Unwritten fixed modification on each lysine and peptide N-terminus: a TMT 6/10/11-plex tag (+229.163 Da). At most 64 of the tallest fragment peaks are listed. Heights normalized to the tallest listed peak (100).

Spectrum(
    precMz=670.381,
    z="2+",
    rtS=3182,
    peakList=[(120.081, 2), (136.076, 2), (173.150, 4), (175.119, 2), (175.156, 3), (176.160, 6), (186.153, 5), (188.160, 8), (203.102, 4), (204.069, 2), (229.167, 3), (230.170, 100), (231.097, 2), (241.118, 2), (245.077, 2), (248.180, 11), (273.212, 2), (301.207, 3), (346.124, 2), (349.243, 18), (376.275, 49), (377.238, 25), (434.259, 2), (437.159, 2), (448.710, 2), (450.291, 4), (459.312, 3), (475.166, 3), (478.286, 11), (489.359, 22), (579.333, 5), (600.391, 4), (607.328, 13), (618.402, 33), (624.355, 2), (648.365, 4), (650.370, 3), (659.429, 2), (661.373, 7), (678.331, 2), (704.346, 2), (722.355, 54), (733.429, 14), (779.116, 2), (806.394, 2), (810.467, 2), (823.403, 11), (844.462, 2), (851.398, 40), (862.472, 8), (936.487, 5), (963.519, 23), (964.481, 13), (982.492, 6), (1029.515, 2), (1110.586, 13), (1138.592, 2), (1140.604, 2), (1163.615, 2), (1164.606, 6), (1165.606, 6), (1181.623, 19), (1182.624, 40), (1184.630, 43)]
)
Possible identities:
* FTEDEIK 99%
Mods: only the fixed ones
Elemental formula: C55[13C]8H100N10[15N]2O19
Backbone bonds with an ion: 6 of 6
Observed mass: 1338.747 Da
Order not fixed by the main ion series: none
Peak labels:
376.275,y1
489.359,y2
618.402,y3
733.429,y4
862.472,y5
963.519,y6
377.238,b1
478.286,b2
607.328,b3
722.355,b4
851.398,b5
964.481,b6
600.391,y3-H2O
844.462,y5-H2O
704.346,b4-H2O
349.243,a1
450.291,a2
579.333,a3
823.403,a5
936.487,a6
661.373,prec-H2O++
203.102,TE-CO internal
231.097,TE internal
245.077,ED internal
346.124,TED internal
475.166,TEDE internal
120.081,imm(F)
230.170,whole tag

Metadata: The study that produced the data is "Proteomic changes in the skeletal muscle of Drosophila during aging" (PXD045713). Species of origin: Drosophila melanogaster. Sample conditions: run type: fraction series; strain: w1118; material: thorax (skeletal muscle), male; mixed conditions: age 1 week and 8 weeks; fraction: 8. Cleavage enzyme: trypsin. Fragmentation by HCD; spectra measured on Orbitrap Fusion.